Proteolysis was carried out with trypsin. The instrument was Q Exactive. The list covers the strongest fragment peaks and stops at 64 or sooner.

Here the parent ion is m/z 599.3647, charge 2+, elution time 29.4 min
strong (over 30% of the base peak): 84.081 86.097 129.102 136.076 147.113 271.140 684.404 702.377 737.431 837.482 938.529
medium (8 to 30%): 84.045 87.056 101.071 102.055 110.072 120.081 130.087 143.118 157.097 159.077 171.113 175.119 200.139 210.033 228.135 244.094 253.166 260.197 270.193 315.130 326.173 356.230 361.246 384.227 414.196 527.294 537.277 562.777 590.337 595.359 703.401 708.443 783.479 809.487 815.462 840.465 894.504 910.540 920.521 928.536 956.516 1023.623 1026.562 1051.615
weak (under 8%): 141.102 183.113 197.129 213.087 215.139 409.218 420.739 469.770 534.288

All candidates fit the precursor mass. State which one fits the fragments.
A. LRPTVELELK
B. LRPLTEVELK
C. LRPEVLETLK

Best fit: C
Matching b and y ions: 8 for A, 8 for B and 11 for C.

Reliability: 99%
Fragment ions: 84.045 imm(E-H2O), 84.081 imm(K-NH3), 86.097 imm(L/I), 102.055 imm(E), 129.102 y1-H2O, 130.087 y1-NH3, 147.113 y1, 253.166 b2-NH3, 260.197 y2, 270.193 b2, 326.173 PEV internal, 361.246 y3, 469.770 b8^2+, 595.359 b5, 708.443 b6, 809.487 a7, 837.482 b7, 910.540 a8, 920.521 b8-H2O, 928.536 y8, 938.529 b8, 1023.623 a9, 1051.615 b9